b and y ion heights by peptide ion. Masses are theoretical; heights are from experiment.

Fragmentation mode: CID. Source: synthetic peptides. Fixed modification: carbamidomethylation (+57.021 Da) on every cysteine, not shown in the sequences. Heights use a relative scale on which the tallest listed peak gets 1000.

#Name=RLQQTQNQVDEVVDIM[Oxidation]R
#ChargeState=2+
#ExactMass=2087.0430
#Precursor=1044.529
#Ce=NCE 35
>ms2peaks
435.238, 222 "y3"
877.445, 444 "y7"
1211.613, 1000 "b10"
1340.655, 111 "b11"
1653.819, 667 "b14"

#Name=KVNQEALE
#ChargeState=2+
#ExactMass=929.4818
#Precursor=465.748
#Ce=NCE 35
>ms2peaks
148.060, 250 "y1"
228.171, 20 "b2"
261.145, 170 "y2"
332.182, 30 "y3"
335.680, 30 "b6++"
342.214, 20 "b3"
392.222, 150 "b7++"
589.283, 20 "y5"
599.315, 60 "b5"
670.352, 300 "b6"
703.326, 40 "y6"
783.436, 1000 "b7"

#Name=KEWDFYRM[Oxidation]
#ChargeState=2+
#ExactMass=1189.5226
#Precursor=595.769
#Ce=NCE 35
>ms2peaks
258.145, 110 "b2"
280.129, 20 "b4++"
316.647, 20 "y4++"
322.154, 80 "y2"
444.224, 100 "b3"
467.200, 40 "y6++"
485.218, 200 "y3"
513.246, 390 "b7++"
531.721, 50 "y7++"
559.251, 520 "b4"
632.286, 710 "y4"
706.320, 60 "b5"
747.313, 330 "y5"
869.383, 230 "b6"
933.392, 1000 "y6"
1025.484, 40 "b7"
1062.435, 820 "y7"

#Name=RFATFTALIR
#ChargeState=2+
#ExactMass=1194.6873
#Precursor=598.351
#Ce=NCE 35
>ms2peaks
175.119, 189 "y1"
287.190, 81 "y5++"
288.203, 81 "y2"
304.177, 27 "b2"
375.214, 81 "b3"
398.211, 27 "b7++"
454.753, 54 "b8++"
472.324, 81 "y4"
476.262, 54 "b4"
511.295, 27 "b9++"
573.372, 108 "y5"
623.330, 54 "b5"
720.440, 189 "y6"
724.378, 108 "b6"
795.415, 676 "b7"
821.488, 216 "y7"
892.525, 622 "y8"
908.499, 1000 "b8"
1021.583, 946 "b9"
1039.594, 1000 "y9"

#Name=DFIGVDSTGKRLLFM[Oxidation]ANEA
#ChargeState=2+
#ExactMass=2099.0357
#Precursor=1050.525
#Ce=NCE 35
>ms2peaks
433.208, 95 "b4"
532.277, 95 "b5"
647.304, 95 "b6"
698.281, 95 "y6"
727.377, 238 "y13++"
775.422, 48 "b14++"
834.425, 95 "y15++"
835.383, 48 "b8"
848.940, 95 "b15++"
862.935, 286 "y16++"
884.459, 143 "b16++"
892.405, 95 "b9"
919.477, 238 "y17++"
924.450, 95 "y8"
941.480, 333 "b17++"
993.012, 1000 "y18++"
1006.001, 762 "b18++"
1020.500, 238 "b10"
1080.551, 190 "y9"
1176.601, 143 "b11"
1265.667, 143 "y11"
1289.685, 143 "b12"
1366.715, 95 "y12"
1402.769, 428 "b13"
1453.747, 286 "y13"
1549.837, 238 "b14"
1568.774, 190 "y14"
1724.864, 95 "y16"

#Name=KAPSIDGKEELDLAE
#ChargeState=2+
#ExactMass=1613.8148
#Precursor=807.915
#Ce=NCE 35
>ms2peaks
332.182, 20 "y3"
384.224, 20 "b4"
447.209, 10 "y4"
497.308, 90 "b5"
502.251, 30 "y9++"
528.272, 20 "b10++"
559.764, 10 "y10++"
560.293, 30 "y5"
584.814, 80 "b11++"
612.335, 210 "b6"
642.328, 150 "b12++"
659.822, 20 "y12++"
669.357, 60 "b7"
698.870, 540 "b13++"
708.349, 370 "y13++"
734.388, 1000 "b14++"
743.867, 110 "y14++"
797.452, 50 "b8"
926.494, 50 "b9"
946.473, 20 "y8"
1003.494, 210 "y9"
1055.537, 70 "b10"
1118.521, 120 "y10"
1168.621, 110 "b11"
1231.605, 30 "y11"
1283.648, 110 "b12"
1318.637, 20 "y12"
1396.732, 20 "b13"
1415.690, 150 "y13"
1486.727, 40 "y14"

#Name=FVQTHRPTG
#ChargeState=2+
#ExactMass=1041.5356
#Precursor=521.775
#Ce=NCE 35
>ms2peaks
247.144, 188 "b2"
274.140, 232 "y3"
284.154, 43 "y5++"
334.677, 14 "y6++"
375.203, 174 "b3"
385.209, 58 "b6++"
398.707, 420 "y7++"
430.241, 493 "y4"
433.735, 29 "b7++"
448.241, 420 "y8++"
476.250, 116 "b4"
484.259, 130 "b8++"
567.300, 565 "y5"
613.309, 130 "b5"
668.347, 1000 "y6"
769.410, 536 "b6"
796.406, 739 "y7"
895.474, 43 "y8"

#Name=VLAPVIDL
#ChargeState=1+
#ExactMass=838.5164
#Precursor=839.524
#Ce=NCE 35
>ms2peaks
360.213, 40 "y3"
381.250, 60 "b4"
480.318, 150 "b5"
556.334, 1000 "y5"
593.402, 380 "b6"
627.371, 300 "y6"
708.429, 190 "b7"

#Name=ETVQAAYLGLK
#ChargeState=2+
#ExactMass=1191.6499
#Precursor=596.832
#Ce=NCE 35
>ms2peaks
231.098, 20 "b2"
260.197, 50 "y2"
317.218, 260 "y3"
330.166, 40 "b3"
332.705, 10 "y6++"
430.302, 300 "y4"
432.253, 130 "y8++"
458.225, 60 "b4"
481.787, 210 "y9++"
529.262, 480 "b5"
532.311, 90 "y10++"
600.299, 30 "b6"
664.403, 790 "y6"
735.440, 1000 "y7"
763.362, 80 "b7"
863.499, 370 "y8"
876.446, 60 "b8"
933.468, 40 "b9"
962.567, 130 "y9"
1046.552, 70 "b10"
1063.615, 20 "y10"

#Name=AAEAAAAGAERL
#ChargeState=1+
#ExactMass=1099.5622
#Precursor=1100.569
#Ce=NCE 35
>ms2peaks
485.235, 62 "b6"
545.304, 42 "y5"
556.273, 42 "b7"
613.294, 62 "b8"
616.341, 42 "y6"
684.331, 62 "b9"
687.378, 42 "y7"
758.416, 42 "y8"
829.453, 1000 "y9"
958.495, 62 "y10"
969.475, 354 "b11"

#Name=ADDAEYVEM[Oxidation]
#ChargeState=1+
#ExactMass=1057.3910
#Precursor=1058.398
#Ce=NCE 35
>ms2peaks
394.164, 80 "y3"
502.178, 50 "b5"
557.228, 230 "y4"
665.241, 320 "b6"
686.270, 70 "y5"
757.307, 40 "y6"
764.310, 1000 "b7"
872.334, 40 "y7"
893.352, 770 "b8"

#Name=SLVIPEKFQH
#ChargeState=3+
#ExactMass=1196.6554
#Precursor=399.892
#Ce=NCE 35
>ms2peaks
156.077, 70 "y1"
201.123, 120 "b2"
284.135, 10 "y2"
300.192, 20 "b3"
384.237, 20 "b7++"
393.201, 140 "y6++"
449.743, 80 "y7++"
499.277, 1000 "y8++"
521.800, 30 "b9++"
555.819, 20 "y9++"
785.394, 30 "y6"

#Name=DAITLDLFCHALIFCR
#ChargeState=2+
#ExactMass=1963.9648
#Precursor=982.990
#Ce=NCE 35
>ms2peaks
335.150, 67 "y2"
401.203, 67 "b4"
482.218, 562 "y3"
514.287, 56 "b5"
538.760, 45 "y8++"
595.302, 461 "y4"
612.294, 79 "y9++"
629.314, 112 "b6"
668.836, 124 "y10++"
708.386, 438 "y5"
726.350, 157 "y11++"
742.398, 101 "b7"
779.423, 528 "y6"
782.892, 191 "y12++"
815.919, 79 "b14++"
833.416, 674 "y13++"
889.467, 281 "b8"
895.934, 79 "b15++"
916.482, 686 "y7"
925.476, 596 "y15++"
1049.497, 79 "b9"
1076.513, 809 "y8"
1186.556, 247 "b10"
1223.581, 1000 "y9"
1257.593, 360 "b11"
1336.665, 686 "y10"
1370.677, 551 "b12"
1451.692, 584 "y11"
1483.761, 641 "b13"
1564.776, 157 "y12"
1630.830, 157 "b14"
1665.824, 124 "y13"
1790.860, 67 "b15"

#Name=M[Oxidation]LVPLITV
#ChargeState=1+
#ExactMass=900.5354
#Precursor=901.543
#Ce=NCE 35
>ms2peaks
261.127, 10 "b2"
332.218, 30 "y3"
360.195, 140 "b3"
542.355, 1000 "y5"
570.332, 110 "b5"
641.423, 50 "y6"
683.416, 880 "b6"
784.464, 310 "b7"